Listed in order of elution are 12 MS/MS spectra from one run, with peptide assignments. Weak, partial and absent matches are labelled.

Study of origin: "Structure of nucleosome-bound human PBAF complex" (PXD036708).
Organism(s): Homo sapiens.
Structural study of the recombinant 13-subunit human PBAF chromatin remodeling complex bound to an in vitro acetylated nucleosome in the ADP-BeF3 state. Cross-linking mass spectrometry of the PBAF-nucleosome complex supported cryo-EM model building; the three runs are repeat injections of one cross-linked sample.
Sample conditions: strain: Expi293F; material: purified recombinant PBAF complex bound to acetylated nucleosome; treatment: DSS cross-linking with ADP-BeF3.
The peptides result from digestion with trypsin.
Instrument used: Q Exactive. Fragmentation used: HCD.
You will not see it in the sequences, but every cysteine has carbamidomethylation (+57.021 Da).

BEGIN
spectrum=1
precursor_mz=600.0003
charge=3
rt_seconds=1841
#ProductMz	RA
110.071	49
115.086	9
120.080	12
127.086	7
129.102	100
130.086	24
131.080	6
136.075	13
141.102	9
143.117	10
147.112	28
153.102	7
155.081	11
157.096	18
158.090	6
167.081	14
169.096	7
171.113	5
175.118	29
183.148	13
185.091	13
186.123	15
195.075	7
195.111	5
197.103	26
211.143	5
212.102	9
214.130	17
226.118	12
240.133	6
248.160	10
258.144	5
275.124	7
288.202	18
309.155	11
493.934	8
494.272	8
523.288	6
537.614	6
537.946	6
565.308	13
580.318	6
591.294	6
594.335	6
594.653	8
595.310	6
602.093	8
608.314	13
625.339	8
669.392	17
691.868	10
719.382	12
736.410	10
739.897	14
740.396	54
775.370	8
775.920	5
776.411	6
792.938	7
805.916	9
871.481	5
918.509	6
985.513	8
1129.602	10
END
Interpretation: GRPPAEKLS(-18.01)PNPPNLTK
Chance of being right: 85%
Theoretical neutral mass: 1796.9897 Da; Error: -5.9 ppm; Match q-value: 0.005; Order not fixed by the main ion series: G1-R2, P3-E6, L8-S9, P10-N11, P12-N14
Peak identities: {"y(1)": 147.11, "y(2)": 248.16, "y(6)": 669.39, "y(15)^2+": 792.94, "b(2)": 214.13, "b(6)": 608.31, "b(7)": 736.41, "b(9)": 918.51, "b(11)": 1129.60, "b(11)^2+": 565.31, "b(14)^2+": 719.38, "b(15)^2+": 775.92, "y(1)-18": 129.10, "y(1)-17": 130.09, "y(10)-17^2+": 523.29, "b(2)-17": 197.10, "a(6)": 580.32, "int(PNP)": 309.16}

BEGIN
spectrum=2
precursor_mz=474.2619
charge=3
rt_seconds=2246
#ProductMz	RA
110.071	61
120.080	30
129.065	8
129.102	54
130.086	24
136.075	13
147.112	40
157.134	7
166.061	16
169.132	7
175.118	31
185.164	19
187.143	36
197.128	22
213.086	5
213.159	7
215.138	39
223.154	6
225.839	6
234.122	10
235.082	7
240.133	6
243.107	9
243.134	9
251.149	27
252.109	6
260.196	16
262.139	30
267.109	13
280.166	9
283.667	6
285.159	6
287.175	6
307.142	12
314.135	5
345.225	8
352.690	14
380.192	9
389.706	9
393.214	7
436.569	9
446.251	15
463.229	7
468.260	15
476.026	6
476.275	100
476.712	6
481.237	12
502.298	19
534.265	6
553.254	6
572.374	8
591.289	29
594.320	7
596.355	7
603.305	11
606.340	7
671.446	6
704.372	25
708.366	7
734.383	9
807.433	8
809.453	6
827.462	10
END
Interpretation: IHETIET(-18.01)INQLK
Chance of being right: 60%
Not ruled out: IHETIE(-18.01)TINQLK, probability 30%
Positional isomers that this scan does not fully resolve.
Peak identities for the first candidate: {"y(1)": 147.11, "y(2)": 260.20, "y(4)": 502.30, "y(7)": 827.46, "y(11)^3+": 436.57, "b(2)": 251.15, "b(3)": 380.19, "b(4)": 481.24, "b(5)": 594.32, "y(1)-18": 129.10, "y(1)-17": 130.09, "y(7)-18": 809.45, "b(4)-18": 463.23, "a(2)": 223.15, "prec-18^3+": 468.26, "imm. H": 110.07}

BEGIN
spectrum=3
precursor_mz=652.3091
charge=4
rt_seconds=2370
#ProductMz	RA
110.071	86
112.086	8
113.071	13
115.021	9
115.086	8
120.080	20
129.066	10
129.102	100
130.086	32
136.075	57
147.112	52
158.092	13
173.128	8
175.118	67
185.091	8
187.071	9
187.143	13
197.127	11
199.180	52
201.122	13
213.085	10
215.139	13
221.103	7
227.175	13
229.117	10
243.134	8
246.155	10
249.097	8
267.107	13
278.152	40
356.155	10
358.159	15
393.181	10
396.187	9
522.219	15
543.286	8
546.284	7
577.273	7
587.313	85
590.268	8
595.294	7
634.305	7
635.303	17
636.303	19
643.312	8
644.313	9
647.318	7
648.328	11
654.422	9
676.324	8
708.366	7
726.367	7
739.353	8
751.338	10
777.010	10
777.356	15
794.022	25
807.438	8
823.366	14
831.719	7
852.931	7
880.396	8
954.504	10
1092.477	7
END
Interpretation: IIEHNIRN(+0.98)DKYAGEEGMIEDMK
Chance of being right: 40%
Not ruled out: IIEHN(+0.98)IRNDKYAGEEGMIEDMK, probability 30%; IIEHNIRNDKYAGEEGMIEDMK selected as M+1, probability 5%
Peak identities for the first candidate: {"y(1)": 147.11, "y(2)": 278.15, "y(3)": 393.18, "y(4)": 522.22, "y(5)": 635.30, "y(7)": 823.37, "y(20)^3+": 794.02, "y(21)^3+": 831.72, "b(2)": 227.18, "b(15)^3+": 595.29, "y(1)-18": 129.10, "y(1)-17": 130.09, "b(12)-17^2+": 726.37, "a(2)": 199.18, "int(IED)": 358.16, "imm. H": 110.07, "imm. R-17": 112.09, "imm. Y": 136.08}

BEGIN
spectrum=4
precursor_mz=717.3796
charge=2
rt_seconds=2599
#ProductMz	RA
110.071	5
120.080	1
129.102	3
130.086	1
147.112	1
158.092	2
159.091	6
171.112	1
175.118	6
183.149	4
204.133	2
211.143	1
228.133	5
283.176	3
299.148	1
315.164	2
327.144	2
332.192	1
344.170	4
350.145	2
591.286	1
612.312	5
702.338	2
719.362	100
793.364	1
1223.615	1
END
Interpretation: PLPDHLQMAVQGK
Chance of being right: 90%
Theoretical neutral mass: 1432.7497 Da; Error: -3.5 ppm; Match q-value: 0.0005; Order not fixed by the main ion series: P1-L2, P3-V10
Peak identities: {"y(1)": 147.11, "y(2)": 204.13, "y(3)": 332.19, "y(11)": 1223.62, "y(11)^2+": 612.31, "b(2)": 211.14, "y(1)-18": 129.10, "y(1)-17": 130.09, "y(3)-17": 315.16, "a(2)": 183.15, "imm. H": 110.07}

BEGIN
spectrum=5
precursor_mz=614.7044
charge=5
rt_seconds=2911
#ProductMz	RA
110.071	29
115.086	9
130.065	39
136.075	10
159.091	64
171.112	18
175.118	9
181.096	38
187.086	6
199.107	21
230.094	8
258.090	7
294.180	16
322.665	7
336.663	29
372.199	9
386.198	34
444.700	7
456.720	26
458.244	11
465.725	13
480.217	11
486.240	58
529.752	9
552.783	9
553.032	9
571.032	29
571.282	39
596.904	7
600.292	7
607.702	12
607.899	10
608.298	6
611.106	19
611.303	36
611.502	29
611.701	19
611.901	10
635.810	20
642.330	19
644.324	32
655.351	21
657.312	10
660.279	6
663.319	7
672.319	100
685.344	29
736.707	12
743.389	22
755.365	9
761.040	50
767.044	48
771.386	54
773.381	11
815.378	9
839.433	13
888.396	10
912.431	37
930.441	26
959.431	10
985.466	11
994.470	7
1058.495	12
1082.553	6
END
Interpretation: RNSQWVPTLPNSSHHLDAVPCST(-18.01)TINR
Chance of being right: 15%
Not ruled out: RNSQWVPTLPNSSHHLDAVPCSTT(-18.01)INR, probability 15%; RNSQWVPTLPNSSHHLDAVPCS(-18.01)TTINR, probability 10%
Positional isomers that this scan does not fully resolve.
Peak identities for the first candidate: {"y(1)": 175.12, "y(8)": 930.44, "y(8)^2+": 465.73, "y(18)^2+": 994.47, "y(18)^3+": 663.32, "y(21)^3+": 767.04, "b(4)": 486.24, "b(5)": 672.32, "b(5)^2+": 336.66, "b(6)": 771.39, "b(6)^2+": 386.20, "y(6)-18": 655.35, "y(7)-18": 815.38, "y(8)-18": 912.43, "y(8)-18^2+": 456.72, "a(4)": 458.24, "a(5)": 644.32, "a(6)": 743.39, "prec-18^5+": 611.11, "prec-17^5+": 611.30, "int(AV)": 171.11, "int(PT-18)": 181.10, "int(PT)": 199.11, "int(PC-28)": 230.09, "int(PC)": 258.09, "int(PNSSHH)": 660.28, "imm. H": 110.07, "imm. W": 159.09, "prec-17^5+ M+1": 611.50, "prec-17^5+ M+2": 611.70, "prec-17^5+ M+3": 611.90}

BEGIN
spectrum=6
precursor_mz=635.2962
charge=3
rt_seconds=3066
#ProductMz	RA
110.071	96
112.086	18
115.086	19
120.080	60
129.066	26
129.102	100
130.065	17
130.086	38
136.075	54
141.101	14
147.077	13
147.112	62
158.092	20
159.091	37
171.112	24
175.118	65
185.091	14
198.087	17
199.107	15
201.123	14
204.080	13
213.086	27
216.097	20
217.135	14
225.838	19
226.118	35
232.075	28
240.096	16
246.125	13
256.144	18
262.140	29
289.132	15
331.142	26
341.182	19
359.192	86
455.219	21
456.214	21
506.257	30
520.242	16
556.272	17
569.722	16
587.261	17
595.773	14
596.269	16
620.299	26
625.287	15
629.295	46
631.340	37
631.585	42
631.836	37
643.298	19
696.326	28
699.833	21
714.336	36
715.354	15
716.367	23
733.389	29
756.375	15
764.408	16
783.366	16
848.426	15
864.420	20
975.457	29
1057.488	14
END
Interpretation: TPQQTSASQQ(-17.03)MLNFPDK
Chance of being right: 40%
Not ruled out: TPQQTSASQ(-17.03)QMLNFPDK, probability 35%
Positional isomers that this scan does not fully resolve.
Peak identities for the first candidate: {"y(1)": 147.11, "y(2)": 262.14, "y(3)": 359.19, "y(4)": 506.26, "y(5)": 620.30, "y(6)": 733.39, "y(7)": 864.42, "y(8)": 975.46, "y(10)^2+": 595.77, "b(2)": 199.11, "b(4)": 455.22, "b(5)": 556.27, "b(6)": 643.30, "b(7)": 714.34, "y(1)-18": 129.10, "y(1)-17": 130.09, "y(3)-18": 341.18, "y(6)-17": 716.37, "y(10)-17^2+": 587.26, "b(6)-18": 625.29, "b(7)-18": 696.33, "b(8)-18": 783.37, "a(2)": 171.11, "prec-18^3+": 629.30, "int(PD-28)": 185.09, "int(SQ-18)": 198.09, "int(PD)": 213.09, "int(SQ)": 216.10, "int(PQ)": 226.12, "int(QQ(-17.03))": 240.10, "imm. F": 120.08, "y(10)^2+ M+1": 596.27}

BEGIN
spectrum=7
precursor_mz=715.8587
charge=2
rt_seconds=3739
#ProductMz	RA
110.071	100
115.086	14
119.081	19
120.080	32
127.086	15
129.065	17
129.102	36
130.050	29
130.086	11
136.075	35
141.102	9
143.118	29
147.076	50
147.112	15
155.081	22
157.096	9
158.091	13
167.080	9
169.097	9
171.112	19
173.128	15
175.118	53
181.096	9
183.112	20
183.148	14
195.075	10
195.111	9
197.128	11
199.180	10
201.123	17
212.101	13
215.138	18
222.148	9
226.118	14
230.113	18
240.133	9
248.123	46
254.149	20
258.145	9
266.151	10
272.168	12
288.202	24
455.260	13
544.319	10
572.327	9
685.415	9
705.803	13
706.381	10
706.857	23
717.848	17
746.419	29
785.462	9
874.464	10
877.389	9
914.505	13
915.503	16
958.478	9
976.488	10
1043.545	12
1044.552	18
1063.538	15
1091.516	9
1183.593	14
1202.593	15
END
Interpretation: AVGNIVTGDDIQTQ
Chance of being right: 75%
Peak identities: {"y(1)": 147.08, "y(2)": 248.12, "y(8)": 877.39, "b(2)": 171.11, "b(5)": 455.26, "b(12)": 1183.59, "y(1)-18": 129.07, "y(1)-17": 130.05, "y(2)-18": 230.11, "a(2)": 143.12, "prec-18^2+": 706.86, "int(VTG-18)": 240.13, "int(VTG)": 258.15}

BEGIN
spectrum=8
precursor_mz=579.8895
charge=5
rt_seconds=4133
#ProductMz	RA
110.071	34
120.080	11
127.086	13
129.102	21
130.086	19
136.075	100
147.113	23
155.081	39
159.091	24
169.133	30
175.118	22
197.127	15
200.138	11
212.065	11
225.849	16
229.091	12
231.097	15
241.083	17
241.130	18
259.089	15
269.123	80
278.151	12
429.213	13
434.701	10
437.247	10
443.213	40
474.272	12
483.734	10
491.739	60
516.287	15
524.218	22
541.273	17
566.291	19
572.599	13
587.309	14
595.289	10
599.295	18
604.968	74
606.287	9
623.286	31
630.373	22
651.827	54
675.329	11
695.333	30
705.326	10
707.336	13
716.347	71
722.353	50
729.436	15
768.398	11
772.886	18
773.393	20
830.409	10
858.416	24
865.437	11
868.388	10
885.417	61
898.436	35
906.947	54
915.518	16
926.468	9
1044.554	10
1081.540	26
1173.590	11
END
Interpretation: NNASHVVYPVPGNLEEEEWVRPVMK selected as M+2
Chance of being right: 99%
Theoretical neutral mass: 2892.4229 Da; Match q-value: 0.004; Order not fixed by the main ion series: S4-H5, G12-N13, P22-V23
Peak identities: {"y(1)": 147.11, "y(2)": 278.15, "y(4)": 474.27, "y(5)": 630.37, "y(6)": 729.44, "y(7)": 915.52, "y(8)": 1044.55, "y(9)": 1173.59, "y(9)^2+": 587.31, "y(10)^2+": 651.83, "y(11)^2+": 716.35, "y(12)^2+": 772.89, "y(14)^2+": 858.42, "y(15)^2+": 906.95, "y(15)^3+": 604.97, "y(22)^3+": 865.44, "b(2)": 229.09, "b(5)": 524.22, "b(6)": 623.29, "b(7)": 722.35, "b(8)": 885.42, "b(8)^2+": 443.21, "b(9)^2+": 491.74, "b(10)": 1081.54, "b(10)^2+": 541.27, "b(13)^2+": 675.33, "y(1)-18": 129.10, "y(1)-17": 130.09, "y(11)-18^2+": 707.34, "y(15)-17^2+": 898.44, "b(2)-17": 212.07, "b(7)-17": 705.33, "b(8)-17": 868.39, "b(8)-17^2+": 434.70, "a(6)": 595.29, "int(PG-28)": 127.09, "int(PG)": 155.08, "int(PV-28)": 169.13, "int(PV)": 197.13, "int(EE-28)": 231.10, "int(EE-18)": 241.08, "int(EE)": 259.09, "int(PGN)": 269.12, "imm. H": 110.07, "imm. Y": 136.08, "imm. W": 159.09, "y(12)^2+ M+1": 773.39}

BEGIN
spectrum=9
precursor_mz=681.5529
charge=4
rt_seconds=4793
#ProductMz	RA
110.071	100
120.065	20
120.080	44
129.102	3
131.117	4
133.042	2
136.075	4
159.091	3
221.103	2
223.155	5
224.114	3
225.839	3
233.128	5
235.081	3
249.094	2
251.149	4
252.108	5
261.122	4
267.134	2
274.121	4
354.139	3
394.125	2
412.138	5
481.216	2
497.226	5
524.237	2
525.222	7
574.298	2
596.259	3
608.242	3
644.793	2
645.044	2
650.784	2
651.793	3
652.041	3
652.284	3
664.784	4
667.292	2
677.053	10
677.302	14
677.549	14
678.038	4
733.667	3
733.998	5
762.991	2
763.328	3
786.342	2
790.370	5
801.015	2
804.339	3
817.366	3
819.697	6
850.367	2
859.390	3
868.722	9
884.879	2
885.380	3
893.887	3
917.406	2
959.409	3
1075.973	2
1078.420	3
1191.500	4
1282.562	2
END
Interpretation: ICNHPYMFQHIEESFSEHLGFT
Chance of being right: 99%
Theoretical neutral mass: 2722.1944 Da; Error: -4.4 ppm; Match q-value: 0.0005; Order not fixed by the main ion series: I1-C2, N3-H4, P5-Q9, S16-E17, L19-G20
Peak identities: {"y(1)": 120.07, "y(2)": 267.13, "y(5)": 574.30, "y(7)": 790.37, "y(11)": 1282.56, "y(18)^3+": 733.67, "y(20)^3+": 817.37, "b(2)": 274.12, "b(4)": 525.22, "b(9)": 1191.50, "b(9)^2+": 596.26, "b(10)^2+": 664.78, "b(11)^3+": 481.22, "b(12)^3+": 524.24, "b(13)^2+": 850.37, "b(14)^2+": 893.89, "b(18)^3+": 762.99, "b(20)^3+": 819.70, "b(21)^3+": 868.72, "b(14)-18^2+": 884.88, "b(14)-17^2+": 885.38, "a(4)": 497.23, "prec-18^4+": 677.05, "prec-17^4+": 677.30, "int(HI-28)": 223.16, "int(NH-28)": 224.11, "int(PY-28)": 233.13, "int(HI)": 251.15, "int(NH)": 252.11, "int(PY)": 261.12, "int(SEH)": 354.14, "int(CNH)": 412.14, "int(PYMFQ)": 667.29, "imm. H": 110.07, "imm. F": 120.08, "imm. C(cam)": 133.04, "imm. Y": 136.08, "prec-17^4+ M+1": 677.55, "y(18)^3+ M+1": 734.00, "b(18)^3+ M+1": 763.33}

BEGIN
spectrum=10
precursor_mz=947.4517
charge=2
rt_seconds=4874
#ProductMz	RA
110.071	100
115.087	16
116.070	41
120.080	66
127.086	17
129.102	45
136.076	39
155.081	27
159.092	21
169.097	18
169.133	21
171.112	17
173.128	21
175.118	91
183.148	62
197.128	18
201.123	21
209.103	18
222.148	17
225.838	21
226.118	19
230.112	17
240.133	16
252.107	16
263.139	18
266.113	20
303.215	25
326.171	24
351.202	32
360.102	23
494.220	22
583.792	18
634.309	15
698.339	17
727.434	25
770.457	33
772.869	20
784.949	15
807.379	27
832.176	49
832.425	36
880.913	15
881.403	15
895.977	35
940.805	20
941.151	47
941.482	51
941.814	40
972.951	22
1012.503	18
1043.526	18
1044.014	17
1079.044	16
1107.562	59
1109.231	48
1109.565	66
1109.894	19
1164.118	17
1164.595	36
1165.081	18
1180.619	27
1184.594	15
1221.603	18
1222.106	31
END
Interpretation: TPVANQSSNLTATQMSFP
Chance of being right: 85%
Theoretical neutral mass: 1892.8938 Da; Error: -2.6 ppm; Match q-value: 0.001; Order not fixed by the main ion series: T1-S7, S8-L10, T11-A12, T13-S16
Peak identities: {"y(1)": 116.07, "y(2)": 263.14, "b(7)": 698.34, "b(10)": 1012.50, "b(12)": 1184.59, "b(4)-18": 351.20, "b(9)-18": 881.40, "a(2)": 171.11, "imm. F": 120.08}

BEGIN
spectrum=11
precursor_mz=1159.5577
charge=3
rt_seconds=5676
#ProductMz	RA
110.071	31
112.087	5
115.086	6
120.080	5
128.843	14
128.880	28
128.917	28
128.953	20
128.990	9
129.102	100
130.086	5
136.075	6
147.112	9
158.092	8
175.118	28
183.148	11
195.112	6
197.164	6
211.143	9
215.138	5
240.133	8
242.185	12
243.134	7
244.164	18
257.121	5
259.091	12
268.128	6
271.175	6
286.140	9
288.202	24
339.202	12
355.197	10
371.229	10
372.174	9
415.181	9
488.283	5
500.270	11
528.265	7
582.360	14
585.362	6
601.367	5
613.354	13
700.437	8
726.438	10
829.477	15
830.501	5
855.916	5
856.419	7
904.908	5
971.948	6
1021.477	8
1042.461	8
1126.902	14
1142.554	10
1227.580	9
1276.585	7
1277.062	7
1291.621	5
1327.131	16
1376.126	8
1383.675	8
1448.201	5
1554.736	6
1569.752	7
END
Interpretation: IKEELIAQGLLESEDRPAEDS(+79.97)EDEVLAELR
Chance of being right: 95%
Theoretical neutral mass: 3475.6607 Da; Error: -2.7 ppm; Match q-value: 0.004; Order not fixed by the main ion series: I1-K2, A7-Q8, G9-D15, R16-D23, A27-E28
Peak identities: {"y(1)": 175.12, "y(2)": 288.20, "y(4)": 488.28, "y(5)": 601.37, "y(6)": 700.44, "y(7)": 829.48, "y(15)^2+": 904.91, "y(22)^2+": 1276.59, "y(24)^2+": 1376.13, "b(2)": 242.19, "b(3)": 371.23, "b(4)": 500.27, "b(5)": 613.35, "b(6)": 726.44, "y(1)-17": 158.09, "y(2)-17": 271.18, "y(9)-18^2+": 528.27, "y(10)-98": 1142.55, "y(14)-98": 1554.74, "y(15)-98^2+": 855.92, "y(18)-98^2+": 1021.48, "y(22)-98^2+": 1227.58, "y(23)-98^2+": 1291.62, "y(24)-98^2+": 1327.13, "y(25)-98^2+": 1383.68, "a(5)": 585.36, "prec-98^3+": 1126.90, "int(EEL)": 372.17, "imm. R-17": 112.09, "y(15)-98^2+ M+1": 856.42}

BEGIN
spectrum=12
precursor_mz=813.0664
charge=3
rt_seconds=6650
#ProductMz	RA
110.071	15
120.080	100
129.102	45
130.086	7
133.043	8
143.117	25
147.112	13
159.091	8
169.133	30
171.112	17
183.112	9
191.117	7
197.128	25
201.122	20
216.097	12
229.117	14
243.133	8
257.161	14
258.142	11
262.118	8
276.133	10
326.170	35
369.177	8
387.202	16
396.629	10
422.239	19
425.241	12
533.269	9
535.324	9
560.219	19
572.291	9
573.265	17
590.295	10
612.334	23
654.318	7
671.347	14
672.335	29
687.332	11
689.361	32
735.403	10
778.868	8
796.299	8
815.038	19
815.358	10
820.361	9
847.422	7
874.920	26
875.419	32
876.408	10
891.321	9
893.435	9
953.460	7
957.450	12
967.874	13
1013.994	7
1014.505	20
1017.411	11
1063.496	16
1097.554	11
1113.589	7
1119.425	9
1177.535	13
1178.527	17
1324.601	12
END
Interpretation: AVTNFGVPVEVFD(-18.01)SEEAEIFQK
Chance of being right: 15%
Not ruled out: AVTNFGVPVEVFDSE(-18.01)EAEIFQK, probability 10%; AVTNFGVPVEVFDS(-18.01)EEAEIFQK, probability 10%; AVTNFGVPVEVFDSEE(-18.01)AEIFQK, probability 5%
Positional isomers that this scan does not fully resolve.
Peak identities for the first candidate: {"y(1)": 147.11, "y(3)": 422.24, "y(4)": 535.32, "y(6)": 735.40, "y(10)": 1177.54, "y(11)": 1324.60, "y(15)^2+": 874.92, "b(2)": 171.11, "b(5)": 533.27, "b(6)": 590.30, "b(7)": 689.36, "b(11)": 1113.59, "y(1)-18": 129.10, "y(1)-17": 130.09, "y(2)-18": 257.16, "y(2)-17": 258.14, "y(7)-17": 847.42, "y(9)-17": 1063.50, "b(4)-17": 369.18, "b(6)-17": 573.27, "b(7)-18": 671.35, "b(7)-17": 672.34, "a(2)": 143.12, "int(VP-28)": 169.13, "int(VT-18)": 183.11, "int(VP)": 197.13, "int(VT)": 201.12, "int(TN)": 216.10, "int(VE)": 229.12, "int(EI)": 243.13, "int(NF)": 262.12, "int(FQ)": 276.13, "int(PVE)": 326.17, "int(VPVE)": 425.24, "imm. F": 120.08, "y(15)^2+ M+1": 875.42}